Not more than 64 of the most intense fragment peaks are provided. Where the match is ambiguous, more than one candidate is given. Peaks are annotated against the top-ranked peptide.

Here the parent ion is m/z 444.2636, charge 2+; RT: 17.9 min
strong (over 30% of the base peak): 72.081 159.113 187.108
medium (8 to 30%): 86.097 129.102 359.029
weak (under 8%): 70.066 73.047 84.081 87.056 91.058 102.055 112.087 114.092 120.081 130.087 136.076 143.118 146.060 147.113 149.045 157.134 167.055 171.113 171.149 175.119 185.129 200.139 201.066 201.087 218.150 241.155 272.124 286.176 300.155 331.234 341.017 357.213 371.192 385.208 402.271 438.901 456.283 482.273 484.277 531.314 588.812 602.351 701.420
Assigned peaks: {"147.113": "y1 +K", "218.150": "y2 +A", "331.234": "y3 +I", "402.271": "y4 +A", "531.314": "y5 +E", "602.351": "y6 +A", "701.420": "y7 +V", "187.108": "b2 +SV", "286.176": "b3 +V", "357.213": "b4 +A", "129.102": "y1-18", "130.087": "y1-17", "200.139": "y2-18", "159.113": "a2", "143.118": "internal VA-28", "157.134": "internal AI-28", "171.113": "internal VA", "185.129": "internal AI", "201.087": "internal AE", "272.124": "internal AEA", "300.155": "internal VAE", "371.192": "internal VAEA", "385.208": "internal AEAI", "72.081": "V immonium", "84.081": "K-17 immonium", "86.097": "L/I immonium", "102.055": "E immonium"}
Putative peptide: SVVAEAIAK, 99%
Modified residues: none | Elemental formula: C39H70N10O13 | Monoisotopic mass: 886.5124 Da | Precursor mass error: +0.3 ppm | Matched intensity: 83% | Backbone bonds with an ion: 7 of 8 | Protein: Pyruvate dehydrogenase E1 component (aceE, B6ELF6) | Taxon: Aliivibrio salmonicida | Order not fixed by the main ion series: S1-V2

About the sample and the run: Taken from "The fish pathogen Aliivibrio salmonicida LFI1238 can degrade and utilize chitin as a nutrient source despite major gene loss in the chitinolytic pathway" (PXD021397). The sample derives from Aliivibrio salmonicida LFI1238. Sample conditions: strain: LFI1238; medium: minimal medium with 1% beta-chitin as sole carbon source; time: mid-exponential phase. The sample was digested using trypsin. The measurements used Q Exactive as the mass spectrometer and HCD for fragmentation.